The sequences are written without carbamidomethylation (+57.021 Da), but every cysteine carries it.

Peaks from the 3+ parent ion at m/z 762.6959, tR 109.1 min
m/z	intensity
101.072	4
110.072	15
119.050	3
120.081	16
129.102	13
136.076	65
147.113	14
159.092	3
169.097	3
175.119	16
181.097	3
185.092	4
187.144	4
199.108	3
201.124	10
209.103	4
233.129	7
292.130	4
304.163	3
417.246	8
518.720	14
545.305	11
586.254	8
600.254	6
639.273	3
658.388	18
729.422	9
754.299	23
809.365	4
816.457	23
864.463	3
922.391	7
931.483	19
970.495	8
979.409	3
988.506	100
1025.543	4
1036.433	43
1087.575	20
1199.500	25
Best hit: SDEHGIDPAGGYVGDSALQLER
Match confidence: 0.99
Alternative assignments: n/a
Modified residues: none
Molecular formula: C96H148N28O37
Theoretical neutral mass: 2285.0560 Da
Precursor mass error: +4.3 ppm
Protein's organism: Homo sapiens
Peak annotations: 101.072 -> immonium Q | 110.072 -> immonium H | 136.076 -> immonium Y | 169.097 -> int(PA) | 175.119 -> y1 | 304.163 -> y2 | 417.246 -> y3 | 518.720 -> b11 2+ | 545.305 -> y4 | 600.254 -> b12 2+ | 639.273 -> b6 | 658.388 -> y5 | 729.422 -> y6 | 754.299 -> b7 | 816.457 -> y7 | 922.391 -> b9 | 931.483 -> y8 | 970.495 -> y9-H2O | 979.409 -> b10 | 988.506 -> y9 | 1036.433 -> b11 | 1087.575 -> y10 | 1199.500 -> b12

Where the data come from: Taxonomy: Homo sapiens. Sample details: material: stimulated saliva; extract: LysC and trypsin digest; method: nano-LC C18 reversed phase, Q Exactive HF, top12 DDA HCD. Fragmentation mode: HCD.